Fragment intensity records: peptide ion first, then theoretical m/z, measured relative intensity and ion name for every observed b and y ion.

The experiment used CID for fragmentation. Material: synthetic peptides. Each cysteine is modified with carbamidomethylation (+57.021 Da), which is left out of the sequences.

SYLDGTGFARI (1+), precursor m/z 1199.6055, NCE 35
359.240 1 y3
364.187 1 b3
479.214 1 b4
506.309 1 y4
536.235 1 b5
563.330 1 y5
637.283 1 b6
664.378 1 y6
694.304 1 b7
721.399 100 y7
836.426 2 y8
841.373 1 b8
912.410 1 b9
949.510 1 y9
1068.511 9 b10
1112.573 1 y10

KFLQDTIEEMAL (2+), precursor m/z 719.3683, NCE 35
203.139 1 y2
276.171 1 b2
334.180 4 y3
367.198 1 b6++
389.255 7 b3
463.222 4 y4
488.261 2 b8++
517.313 6 b4
552.782 19 b9++
592.265 8 y5
618.302 48 b10++
632.340 5 b5
653.821 100 b11++
705.349 6 y6
733.388 4 b6
806.396 2 y7
846.472 18 b7
921.423 2 y8
975.515 12 b8
1049.482 4 y9
1104.557 24 b9
1162.566 2 y10
1235.598 25 b10
1306.635 5 b11
1309.634 1 y11

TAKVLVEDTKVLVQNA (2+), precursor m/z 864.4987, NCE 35
301.187 5 b3
332.156 19 y3
400.255 21 b4
431.225 14 y4
479.266 1 b9++
494.277 1 y9++
513.340 28 b5
543.314 2 b10++
544.309 10 y5
592.848 6 b11++
608.333 2 y11++
612.408 51 b6
643.377 10 y6
649.390 6 b12++
664.875 3 y12++
698.924 16 b13++
714.409 3 y13++
741.451 29 b7
762.953 63 b14++
771.472 21 y7
778.456 24 y14++
813.975 6 y15++
819.975 92 b15++
856.477 25 b8
872.520 27 y8
957.525 18 b9
987.547 31 y9
1085.620 29 b10
1116.589 67 y10
1184.688 42 b11
1215.658 41 y11
1297.773 73 b12
1328.742 37 y12
1396.841 100 b13
1427.810 19 y13
1524.900 5 b14
1555.905 1 y14

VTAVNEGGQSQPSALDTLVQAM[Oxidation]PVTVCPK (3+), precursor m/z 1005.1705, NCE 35
352.194 1 y6++
371.229 2 b4
400.720 1 y7++
404.196 39 y3
474.238 1 y8++
485.272 6 b5
503.265 8 y4
509.757 4 y9++
573.786 9 y10++
604.312 29 y5
614.314 5 b6
623.320 7 y11++
671.336 3 b7
679.862 5 y12++
703.381 2 y6
728.357 4 b8
730.386 4 y13++
787.899 4 y14++
800.433 100 y7
844.442 7 y15++
856.416 22 b9
879.960 3 y16++
923.476 9 y17++
943.448 17 b10
947.469 58 y8
972.002 46 y18++
1018.506 30 y9
1036.032 9 y19++
1071.506 72 b11
1079.548 9 y20++
1143.577 27 y21++
1146.565 49 y10
1168.559 8 b12
1200.599 9 y23++
1245.633 32 y11
1265.120 6 y24++
1322.141 5 y25++
1326.628 8 b14
1358.717 7 y12
1407.194 2 y27++
1439.713 15 b15
1457.718 3 y28++
1459.765 7 y13
1554.740 4 b16
1574.792 1 y14
1687.876 1 y15
1758.913 1 y16
1768.871 2 b18
1845.945 1 y17
1867.940 7 b19

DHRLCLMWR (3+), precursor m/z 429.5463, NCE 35
175.119 6 y1
181.103 1 y2++
205.101 6 b3++
246.623 3 y3++
253.093 21 b2
261.643 9 b4++
303.165 3 y4++
341.658 31 b5++
361.198 32 y2
383.180 3 y5++
398.200 25 b6++
409.194 12 b3
439.722 2 y6++
463.720 7 b7++
492.239 45 y3
517.773 100 y7++
522.278 6 b4
556.760 6 b8++
586.302 6 y8++
605.323 28 y4
682.309 5 b5
765.353 6 y5
795.393 3 b6
878.438 4 y6
926.434 2 b7
1034.539 1 y7

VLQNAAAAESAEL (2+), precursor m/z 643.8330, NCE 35
213.160 1 b2
261.145 10 y2
332.182 3 y3
341.218 6 b3
419.214 43 y4
455.261 9 b4
526.298 28 b5
548.256 52 y5
597.336 57 b6
619.293 67 y6
668.373 52 b7
690.330 57 y7
739.410 61 b8
761.368 35 y8
832.405 7 y9
868.452 100 b9
946.448 8 y10
955.484 8 b10
1026.521 23 b11
1074.506 2 y11
1155.564 21 b12

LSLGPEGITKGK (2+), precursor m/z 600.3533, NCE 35
201.123 5 b2
204.134 7 y2
302.195 1 y6++
314.207 2 b3
332.229 4 y3
371.229 6 b4
415.243 21 y8++
433.277 13 y4
443.753 29 y9++
468.282 1 b5
498.790 1 b10++
500.295 100 y10++
527.301 1 b11++
543.811 43 y11++
546.361 4 y5
603.382 3 y6
654.346 1 b7
732.425 4 y7
767.430 5 b8
829.478 54 y8
868.477 7 b9
886.499 63 y9
996.572 6 b10
999.583 13 y10
1053.594 5 b11
1086.615 3 y11

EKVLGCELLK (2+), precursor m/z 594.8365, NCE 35
258.145 13 b2
260.197 4 y2
264.163 1 b5++
357.213 33 b3
373.281 6 y3
408.700 1 b7++
416.733 1 y7++
465.242 1 b8++
466.268 1 y8++
470.297 17 b4
502.324 4 y4
521.784 1 b9++
527.319 2 b5
530.315 25 y9++
662.354 11 y5
687.349 1 b6
719.376 100 y6
816.392 3 b7
832.460 100 y7
929.476 3 b8
931.528 86 y8
1042.560 12 b9
1059.623 1 y9

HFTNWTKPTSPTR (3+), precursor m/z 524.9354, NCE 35
175.119 9 y1
187.113 6 y3++
193.595 1 b3++
276.167 4 y2
281.153 1 y5++
285.135 15 b2
329.680 21 y6++
343.656 2 b5++
373.219 6 y3
386.182 7 b3
393.727 4 y7++
394.180 6 b6++
444.251 5 y8++
458.227 4 b7++
460.251 15 y4
500.225 13 b4
506.754 48 b8++
537.291 5 y9++
557.277 2 b9++
561.299 15 y5
594.312 7 y10++
600.793 4 b10++
644.836 24 y11++
649.320 8 b11++
658.352 100 y6
686.305 21 b5
699.844 7 b12++
718.370 43 y12++
786.447 17 y7
787.352 35 b6
887.495 3 y8
915.447 8 b7
1073.574 1 y9
1113.548 1 b9
1200.580 1 b10

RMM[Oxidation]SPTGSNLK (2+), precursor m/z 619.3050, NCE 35
260.197 12 y2
288.149 1 b2
360.662 3 b6++
374.240 7 y3
389.173 8 b7++
432.689 32 b8++
435.184 6 b3
461.272 24 y4
489.710 9 b9++
518.293 15 y5
522.216 50 b4
541.254 8 y10++
546.252 85 b10++
716.394 31 y7
720.317 14 b6
777.338 11 b7
803.426 5 y8
864.370 37 b8
950.461 6 y9
978.413 56 b9
1081.502 9 y10
1091.497 100 b10

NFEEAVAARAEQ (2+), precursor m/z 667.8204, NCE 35
262.119 10 b2
276.119 6 y2
347.156 14 y3
372.704 1 y7++
391.161 10 b3
408.222 1 y8++
472.743 1 y9++
494.746 5 b9++
503.257 71 y4
520.204 12 b4
530.265 4 b10++
537.265 3 y10++
574.294 77 y5
591.241 28 b5
594.786 21 b11++
610.799 3 y11++
645.331 100 y6
690.309 44 b6
744.400 68 y7
761.346 32 b7
815.437 47 y8
832.384 36 b8
944.480 21 y9
988.485 53 b9
1059.522 37 b10
1073.522 22 y10
1188.564 82 b11
1220.591 1 y11

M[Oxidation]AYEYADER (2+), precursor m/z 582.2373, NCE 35
175.119 3 y1
219.080 23 b2
304.162 56 y2
327.148 1 y5++
382.143 52 b3
419.188 21 y3
473.201 9 y7++
490.226 41 y4
508.720 1 y8++
511.186 34 b4
653.289 87 y5
674.249 14 b5
745.286 10 b6
782.332 100 y6
860.313 35 b7
945.395 94 y7
989.356 3 b8
1016.432 8 y8